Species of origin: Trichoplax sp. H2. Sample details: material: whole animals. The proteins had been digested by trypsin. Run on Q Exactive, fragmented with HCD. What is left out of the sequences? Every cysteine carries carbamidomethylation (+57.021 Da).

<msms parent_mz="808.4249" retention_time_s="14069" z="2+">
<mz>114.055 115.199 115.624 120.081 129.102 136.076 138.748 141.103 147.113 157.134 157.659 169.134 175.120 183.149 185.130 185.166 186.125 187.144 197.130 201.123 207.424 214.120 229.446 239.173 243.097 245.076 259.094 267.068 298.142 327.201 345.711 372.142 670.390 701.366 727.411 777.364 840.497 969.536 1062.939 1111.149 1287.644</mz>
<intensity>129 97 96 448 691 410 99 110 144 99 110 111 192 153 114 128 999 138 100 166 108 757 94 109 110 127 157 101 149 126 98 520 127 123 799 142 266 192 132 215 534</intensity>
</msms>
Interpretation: [Acetyl]-AEEFKEIGPGVEIR
Match confidence: 90%
Elemental formula: C72H114N18O24; Matched intensity: 29%; Backbone bonds with an ion: 8 of 13; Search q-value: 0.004; Precursor neutral mass: 1614.835 Da
Explained peaks: 175.120 -> y1, 670.390 -> y6, 727.411 -> y7, 840.497 -> y8, 969.536 -> y9, 114.055 -> b1, 243.097 -> b2, 372.142 -> b3, 120.081 -> Imm-F